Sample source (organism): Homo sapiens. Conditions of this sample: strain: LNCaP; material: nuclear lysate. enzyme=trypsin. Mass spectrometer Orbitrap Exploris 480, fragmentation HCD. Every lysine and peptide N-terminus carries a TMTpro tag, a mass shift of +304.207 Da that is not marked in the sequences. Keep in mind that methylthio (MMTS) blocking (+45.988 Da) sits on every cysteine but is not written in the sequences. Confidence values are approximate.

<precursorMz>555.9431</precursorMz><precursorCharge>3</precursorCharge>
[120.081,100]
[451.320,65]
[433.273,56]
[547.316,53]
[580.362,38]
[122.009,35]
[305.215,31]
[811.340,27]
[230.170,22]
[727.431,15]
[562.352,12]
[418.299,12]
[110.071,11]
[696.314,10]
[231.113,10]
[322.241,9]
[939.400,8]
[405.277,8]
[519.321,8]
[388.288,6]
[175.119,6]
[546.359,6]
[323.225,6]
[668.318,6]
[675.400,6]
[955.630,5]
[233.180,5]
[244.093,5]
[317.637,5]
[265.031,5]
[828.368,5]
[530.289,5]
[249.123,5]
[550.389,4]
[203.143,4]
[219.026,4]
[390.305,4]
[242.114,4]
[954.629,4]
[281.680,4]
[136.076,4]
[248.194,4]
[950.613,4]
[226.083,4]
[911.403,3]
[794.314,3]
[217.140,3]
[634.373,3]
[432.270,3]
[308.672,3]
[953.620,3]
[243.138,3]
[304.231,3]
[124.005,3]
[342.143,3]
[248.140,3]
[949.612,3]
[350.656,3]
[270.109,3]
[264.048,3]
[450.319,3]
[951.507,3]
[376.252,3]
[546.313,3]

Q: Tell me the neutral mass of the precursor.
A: Computed: 1664.807 Da. Method: (m/z − 1.00728) × 3.

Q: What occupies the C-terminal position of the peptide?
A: K (lysine).

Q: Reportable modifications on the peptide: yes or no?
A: None to report.

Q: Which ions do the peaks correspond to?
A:
- 451.320: y1 +K
- 580.362: y2 +E
- 727.431: y3 +F
- 433.273: b1 +Q
- 547.316: b2 +N
- 696.314: b3 +C
- 811.340: b4 +D
- 939.400: b5 +Q
- 562.352: y2-H2O
- 281.680: y2-H2O++
- 530.289: b2-NH3
- 794.314: b4-NH3
- 405.277: a1
- 519.321: a2
- 668.318: a3
- 911.403: a5
- 244.093: internal DQ
- 264.048: internal NC
- 265.031: internal CD
- 120.081: imm(F)
- 305.215: whole tag

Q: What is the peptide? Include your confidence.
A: QNCDQFEK
Assignment confidence: confident, 99%